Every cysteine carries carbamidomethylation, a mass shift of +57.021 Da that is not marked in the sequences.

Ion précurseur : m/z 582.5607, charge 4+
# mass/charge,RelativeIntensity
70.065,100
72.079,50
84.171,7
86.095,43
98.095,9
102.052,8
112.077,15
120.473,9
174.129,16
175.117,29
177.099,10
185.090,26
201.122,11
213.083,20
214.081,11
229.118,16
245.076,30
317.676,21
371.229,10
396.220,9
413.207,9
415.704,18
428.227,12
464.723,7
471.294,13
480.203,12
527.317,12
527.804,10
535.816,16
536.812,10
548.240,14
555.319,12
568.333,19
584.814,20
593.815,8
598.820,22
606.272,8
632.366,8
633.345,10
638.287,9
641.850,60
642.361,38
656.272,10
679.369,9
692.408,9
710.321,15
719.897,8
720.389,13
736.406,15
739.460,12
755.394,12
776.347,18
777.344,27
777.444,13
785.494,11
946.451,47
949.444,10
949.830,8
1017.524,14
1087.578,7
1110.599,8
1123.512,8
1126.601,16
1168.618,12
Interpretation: FDREIDIGVPDEVGRLEVLR
Reliability: good, 90%
Mods: none
Elemental formula: C102H167N29O33
Mass error: -6.2 ppm
Matched intensity: 57%
Backbone bonds with an ion: 9 of 19
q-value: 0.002
Neutral mass: 2326.214 Da
Stretches of unproven order: F1-E4, I5-D6, P10-D11, V13-G14, R15-L19
Fragment matches: 175.117 -> y1, 785.494 -> y6, 471.294 -> y8^2, 535.816 -> y9^2, 641.850 -> y11^2, 719.897 -> y13^2, 548.240 -> b4, 776.347 -> b6, 946.451 -> b8, 1168.618 -> y10-NH3, 584.814 -> y10-NH3^2, 633.345 -> y11-NH3^2, 464.723 -> b8-H2O^2, 185.090 -> PD-CO internal, 201.122 -> ID-CO internal, 213.083 -> PD internal, 229.118 -> ID internal, 245.076 -> DE internal, 70.065 -> imm(P), 72.079 -> imm(V), 86.095 -> imm(L/I), 102.052 -> imm(E), 642.361 -> y11^2 13C, 720.389 -> y13^2 13C

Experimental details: Experimental condition: organism: Sesbania bispinosa; material: seed; extract: Tris-HCl buffer extract, ammonium sulfate precipitated, SDS-PAGE in-gel tryptic digest. The proteins had been digested by trypsin. MS/MS acquired on 6540 Q-TOF LC/MS.